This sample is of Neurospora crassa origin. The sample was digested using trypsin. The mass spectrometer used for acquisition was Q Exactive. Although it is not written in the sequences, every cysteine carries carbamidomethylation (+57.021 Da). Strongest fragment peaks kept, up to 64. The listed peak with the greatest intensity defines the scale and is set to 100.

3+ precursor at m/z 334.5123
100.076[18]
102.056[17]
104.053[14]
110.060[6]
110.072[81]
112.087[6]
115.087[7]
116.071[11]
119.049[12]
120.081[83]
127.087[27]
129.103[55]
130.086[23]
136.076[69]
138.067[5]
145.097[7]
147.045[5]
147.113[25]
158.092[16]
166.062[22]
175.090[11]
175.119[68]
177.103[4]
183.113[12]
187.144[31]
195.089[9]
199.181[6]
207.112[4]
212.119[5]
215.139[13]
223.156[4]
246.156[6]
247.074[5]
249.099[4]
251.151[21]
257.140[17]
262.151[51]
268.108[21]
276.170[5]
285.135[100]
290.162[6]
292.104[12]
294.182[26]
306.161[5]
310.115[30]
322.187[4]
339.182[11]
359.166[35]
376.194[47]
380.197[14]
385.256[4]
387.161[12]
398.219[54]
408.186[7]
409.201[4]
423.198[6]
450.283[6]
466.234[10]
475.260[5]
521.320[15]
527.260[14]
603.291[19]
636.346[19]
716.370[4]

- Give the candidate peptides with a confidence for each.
  1. FHLEVNSR	0.99

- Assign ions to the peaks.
  102.056 = Imm-E | 110.072 = Imm-H | 112.087 = Imm-R-NH3 | 120.081 = Imm-F | 158.092 = y1-NH3 | 175.119 = y1 | 223.156 = int HL-CO | 251.151 = int HL | 257.140 = a2 | 262.151 = y2 | 285.135 = b2 | 359.166 = y3-NH3 | 376.194 = y3 | 398.219 = b3 | 475.260 = y4 | 527.260 = b4

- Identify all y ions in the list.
  y1, y2, y3 and y4.

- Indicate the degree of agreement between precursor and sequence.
  Computed m/z 334.5103, giving +6.0 ppm error.

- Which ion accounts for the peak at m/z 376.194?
  For m/z 376.194, the assignment is y3: the last 3 residues (NSR), charge 1+.

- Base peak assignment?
  That peak, m/z 285.135, is b2: the first 2 residues (FH), charge 1+.